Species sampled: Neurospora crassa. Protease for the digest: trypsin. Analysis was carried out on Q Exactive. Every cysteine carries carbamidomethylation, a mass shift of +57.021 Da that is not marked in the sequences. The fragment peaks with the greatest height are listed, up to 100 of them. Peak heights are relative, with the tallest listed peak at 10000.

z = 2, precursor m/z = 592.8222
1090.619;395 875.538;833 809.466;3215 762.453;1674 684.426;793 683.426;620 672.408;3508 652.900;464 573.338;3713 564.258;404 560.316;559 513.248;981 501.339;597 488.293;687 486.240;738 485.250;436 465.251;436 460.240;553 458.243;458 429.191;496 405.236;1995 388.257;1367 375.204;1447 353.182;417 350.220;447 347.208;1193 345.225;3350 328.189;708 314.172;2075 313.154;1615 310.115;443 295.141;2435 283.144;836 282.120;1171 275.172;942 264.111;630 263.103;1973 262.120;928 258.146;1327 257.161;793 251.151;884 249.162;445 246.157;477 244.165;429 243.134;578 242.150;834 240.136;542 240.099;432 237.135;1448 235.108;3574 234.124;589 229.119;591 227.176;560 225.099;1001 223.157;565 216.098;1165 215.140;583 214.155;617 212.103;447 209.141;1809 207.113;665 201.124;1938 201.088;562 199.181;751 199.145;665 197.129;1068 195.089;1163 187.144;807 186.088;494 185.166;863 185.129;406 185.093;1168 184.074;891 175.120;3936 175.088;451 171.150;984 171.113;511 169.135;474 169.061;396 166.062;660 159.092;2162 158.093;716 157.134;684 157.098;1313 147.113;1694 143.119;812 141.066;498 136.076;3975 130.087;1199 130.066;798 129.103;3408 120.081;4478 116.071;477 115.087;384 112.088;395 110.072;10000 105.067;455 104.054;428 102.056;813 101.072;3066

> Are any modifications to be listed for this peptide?
No, nothing to report.

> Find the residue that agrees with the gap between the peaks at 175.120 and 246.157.
Spacing 71.037 -> alanine (A), residue mass 71.037.

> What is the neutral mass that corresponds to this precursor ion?
1183.630 Da, calculated as (m/z − 1.00728) × 2.

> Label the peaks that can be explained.
- 110.072: imm(H)
- 112.088: imm(R-NH3)
- 120.081: imm(F)
- 158.093: y1-NH3
- 175.120: y1
- 235.108: a2
- 246.157: y2
- 263.103: b2
- 328.189: y6-NH3++
- 345.225: y3
- 350.220: IHV internal
- 405.236: y7++
- 465.251: HVLD internal
- 485.250: a4
- 513.248: b4
- 573.338: y5
- 672.408: y6
- 809.466: y7

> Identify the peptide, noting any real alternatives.
DFIHVLDVAR (confidence 0.99)

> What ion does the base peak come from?
It is imm(H) at m/z 110.072: the immonium ion of histidine.

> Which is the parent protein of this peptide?
Udp-glucose 4-epimerase (NCU05133, Q1K5A4), residues 354 to 363.